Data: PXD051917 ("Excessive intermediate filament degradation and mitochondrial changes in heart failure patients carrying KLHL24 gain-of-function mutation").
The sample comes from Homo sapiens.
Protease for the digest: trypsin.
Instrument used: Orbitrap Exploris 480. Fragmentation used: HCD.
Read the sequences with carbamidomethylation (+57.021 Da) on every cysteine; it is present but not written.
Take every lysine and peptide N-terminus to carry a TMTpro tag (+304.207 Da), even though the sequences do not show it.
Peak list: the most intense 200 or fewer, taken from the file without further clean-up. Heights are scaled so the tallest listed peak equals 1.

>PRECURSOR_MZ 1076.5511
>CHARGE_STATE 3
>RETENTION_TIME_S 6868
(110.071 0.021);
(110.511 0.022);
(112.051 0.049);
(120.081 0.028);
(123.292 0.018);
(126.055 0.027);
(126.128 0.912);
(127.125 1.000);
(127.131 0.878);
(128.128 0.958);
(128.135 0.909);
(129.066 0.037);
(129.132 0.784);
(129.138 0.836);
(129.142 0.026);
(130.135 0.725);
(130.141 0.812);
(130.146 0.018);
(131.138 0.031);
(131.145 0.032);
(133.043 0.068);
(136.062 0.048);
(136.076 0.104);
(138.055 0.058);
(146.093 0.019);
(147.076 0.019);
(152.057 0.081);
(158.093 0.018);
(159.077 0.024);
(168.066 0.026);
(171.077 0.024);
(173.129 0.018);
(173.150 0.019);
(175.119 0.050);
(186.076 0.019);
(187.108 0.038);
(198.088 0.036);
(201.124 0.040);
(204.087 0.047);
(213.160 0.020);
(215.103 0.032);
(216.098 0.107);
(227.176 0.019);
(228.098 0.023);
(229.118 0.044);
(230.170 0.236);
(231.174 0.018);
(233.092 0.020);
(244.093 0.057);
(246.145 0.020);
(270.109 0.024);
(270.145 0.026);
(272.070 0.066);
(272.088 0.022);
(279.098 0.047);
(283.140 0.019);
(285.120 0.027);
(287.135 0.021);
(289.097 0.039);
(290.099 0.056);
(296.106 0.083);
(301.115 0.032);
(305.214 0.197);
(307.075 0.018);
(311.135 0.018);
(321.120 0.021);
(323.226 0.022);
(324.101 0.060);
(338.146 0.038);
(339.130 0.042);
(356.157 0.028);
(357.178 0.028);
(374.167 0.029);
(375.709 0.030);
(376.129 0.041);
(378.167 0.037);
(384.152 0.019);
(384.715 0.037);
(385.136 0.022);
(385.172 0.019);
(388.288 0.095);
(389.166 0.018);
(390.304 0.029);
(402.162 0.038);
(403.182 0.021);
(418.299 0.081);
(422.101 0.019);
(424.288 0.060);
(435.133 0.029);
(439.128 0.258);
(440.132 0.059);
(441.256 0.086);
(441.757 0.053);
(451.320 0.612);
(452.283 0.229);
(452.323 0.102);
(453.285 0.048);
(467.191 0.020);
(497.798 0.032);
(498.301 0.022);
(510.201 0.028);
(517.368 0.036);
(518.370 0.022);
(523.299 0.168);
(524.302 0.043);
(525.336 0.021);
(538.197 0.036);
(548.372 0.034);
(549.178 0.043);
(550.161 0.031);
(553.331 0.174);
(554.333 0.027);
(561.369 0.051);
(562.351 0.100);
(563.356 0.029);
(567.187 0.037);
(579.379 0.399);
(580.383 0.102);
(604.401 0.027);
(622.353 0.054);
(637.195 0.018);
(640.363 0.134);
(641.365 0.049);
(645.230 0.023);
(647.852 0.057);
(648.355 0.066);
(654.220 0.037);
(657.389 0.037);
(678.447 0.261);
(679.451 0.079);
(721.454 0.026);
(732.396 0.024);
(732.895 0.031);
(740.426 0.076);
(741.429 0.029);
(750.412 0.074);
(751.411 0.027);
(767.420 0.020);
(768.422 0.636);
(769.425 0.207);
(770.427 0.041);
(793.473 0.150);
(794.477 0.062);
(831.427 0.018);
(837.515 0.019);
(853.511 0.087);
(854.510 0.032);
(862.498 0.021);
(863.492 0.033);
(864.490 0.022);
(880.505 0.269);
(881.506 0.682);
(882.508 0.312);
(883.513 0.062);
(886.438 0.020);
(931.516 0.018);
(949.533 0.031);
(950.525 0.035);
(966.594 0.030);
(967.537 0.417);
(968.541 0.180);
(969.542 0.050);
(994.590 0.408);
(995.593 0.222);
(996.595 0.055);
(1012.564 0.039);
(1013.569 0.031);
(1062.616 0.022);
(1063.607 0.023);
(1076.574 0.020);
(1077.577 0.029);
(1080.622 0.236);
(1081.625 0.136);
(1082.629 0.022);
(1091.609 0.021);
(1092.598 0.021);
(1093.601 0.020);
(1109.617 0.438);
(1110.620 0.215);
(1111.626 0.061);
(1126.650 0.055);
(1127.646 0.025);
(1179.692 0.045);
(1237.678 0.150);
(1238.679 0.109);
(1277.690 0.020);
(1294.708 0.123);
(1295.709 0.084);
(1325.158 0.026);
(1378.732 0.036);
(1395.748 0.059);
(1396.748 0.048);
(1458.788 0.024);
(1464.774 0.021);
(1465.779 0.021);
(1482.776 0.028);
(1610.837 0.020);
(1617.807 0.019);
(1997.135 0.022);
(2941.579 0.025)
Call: FTSQLLDQGTSQCYDVLSSDVQK (confidence 99%)
Modifications: only the fixed ones
Chemical formula: C127[13C]14H225N31[15N]4O48S
Monoisotopic mass: 3226.6313 Da
Mass error: +0.1 ppm
Protein's organism: Homo sapiens
Observed mass: 3226.631 Da
Stretches of unproven order: C13-D15
Identified fragments:
y1 451.320
y2 579.379
y3 678.447
y4 793.473
y5 880.505
y6 967.537
y7 1080.622
y8 1179.692
y11 1617.807
b1 452.283
b2 553.331
b3 640.363
b4 768.422
b5 881.506
b6 994.590
b7 1109.617
b8 1237.678
b9 1294.708
b10 1395.748
b11 1482.776
b12 1610.837
y2-H2O 561.369
y2-NH3 562.351
y5-H2O 862.498
y6-H2O 949.533
y7-H2O 1062.616
b3-H2O 622.353
b4-H2O 750.412
b5-H2O 863.492
b7-H2O 1091.609
b7-NH3 1092.598
b11-H2O 1464.774
a1 424.288
a2 525.336
a4 740.426
a5 853.511
a6 966.594
a7 1081.625
int(GT) 159.077
int(LS-CO) 173.129
int(DV-CO) 187.108
int(SQ-H2O) 198.088
int(LS) 201.124
int(VL) 213.160
int(DV) 215.103
int(SQ) 216.098
int(LL) 227.176
int(LD) 229.118
int(DQ) 244.093
int(SSD-H2O) 272.088
int(YD) 279.098
int(QGT) 287.135
int(QC) 289.097
int(SSD) 290.099
int(CY-CO) 296.106
int(DQG) 301.115
int(CY) 324.101
int(LDQ) 357.178
int(QGTS) 374.167
int(SQC) 376.129
int(YDV) 378.167
int(SSDV) 389.166
int(DQGT) 402.162
int(LSSD) 403.182
int(CYD) 439.128
int(CYDV) 538.197
int(QCYD) 567.187
imm. F 120.081
imm. C(cam) 133.043
imm. Y 136.076
cleaved tag 305.214
reporter 126.128
reporter 127.125
reporter 127.131
reporter 128.128
reporter 128.135
reporter 129.132
reporter 129.138
reporter 129.142
reporter 130.135
reporter 130.141
reporter 130.146
reporter 131.138
reporter 131.145
int(CYD) M+1 440.132
y1 M+1 452.323
b1 M+1 453.285
b2 M+1 554.333
y2-NH3 M+1 563.356
y2 M+1 580.383
b3 M+1 641.365
y3 M+1 679.451
a4 M+1 741.429
b4-H2O M+1 751.411
b4 M+1 769.425
b4 M+2 770.427
y4 M+1 794.477
a5 M+1 854.510
b5-H2O M+1 864.490
b5 M+1 882.508
b5 M+2 883.513
y6 M+1 968.541
y6 M+2 969.542
b6 M+1 995.593
b6 M+2 996.595
a7 M+1 1082.629
b7-NH3 M+1 1093.601
b7 M+1 1110.620
b7 M+2 1111.626
b8 M+1 1238.679
b9 M+1 1295.709
b10 M+1 1396.748
b11-H2O M+1 1465.779